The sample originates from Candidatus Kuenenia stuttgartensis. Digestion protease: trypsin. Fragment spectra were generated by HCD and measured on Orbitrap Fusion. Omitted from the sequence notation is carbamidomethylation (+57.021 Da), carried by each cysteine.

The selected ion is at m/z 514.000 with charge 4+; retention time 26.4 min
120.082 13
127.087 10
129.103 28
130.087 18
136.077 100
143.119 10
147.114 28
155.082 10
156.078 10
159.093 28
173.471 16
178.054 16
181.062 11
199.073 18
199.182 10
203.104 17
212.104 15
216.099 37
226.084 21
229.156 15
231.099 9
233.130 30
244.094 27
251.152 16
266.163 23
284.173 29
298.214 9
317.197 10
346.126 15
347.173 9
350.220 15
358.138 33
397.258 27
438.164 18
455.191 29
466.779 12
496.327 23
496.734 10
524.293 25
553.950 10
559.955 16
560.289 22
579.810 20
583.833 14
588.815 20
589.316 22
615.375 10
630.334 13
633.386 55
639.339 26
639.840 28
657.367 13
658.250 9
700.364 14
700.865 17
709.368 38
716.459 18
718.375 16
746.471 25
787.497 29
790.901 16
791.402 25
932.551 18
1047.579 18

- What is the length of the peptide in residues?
  A total of 18 residues.

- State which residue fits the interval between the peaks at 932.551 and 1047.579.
  Here the gap is 115.028, a match for aspartate (D) with its residue mass of 115.027.

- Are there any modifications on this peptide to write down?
  No, nothing to report.

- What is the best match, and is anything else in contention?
  1. NEGGPYGTTEDWLHVLHK 99%

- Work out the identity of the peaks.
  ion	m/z
int GP-CO	127.09
y1-H2O	129.10
y1-NH3	130.09
imm. Y	136.08
y1	147.11
int GP	155.08
imm. W	159.09
int TT	203.10
int GGP	212.10
a2	216.10
b2-H2O	226.08
int TE	231.10
b2	244.09
int LH	251.15
y2-H2O	266.16
y2	284.17
y5^2	317.20
int TED	346.13
int LHV	350.22
b4	358.14
y3	397.26
b5-NH3	438.16
b5	455.19
y7^2	466.78
y4	496.33
y8^2	524.29
y9-H2O^2	579.81
y9^2	588.82
y9^2 13C	589.32
y10-H2O^2	630.33
y5	633.39
y10^2	639.34
y10^2 13C	639.84
b7-NH3	658.25
y12-H2O^2	709.37
y12^2	718.38
y6	746.47
y13-H2O^2	790.90
y13-H2O^2 13C	791.40
y7	932.55
y8	1047.58

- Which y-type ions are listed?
  y1, y2, y3, y4, y5, y6, y7, y8, y9, y10 and y12.

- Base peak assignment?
  The peak at m/z 136.077 is the ion imm. Y, which here means the immonium ion of tyrosine.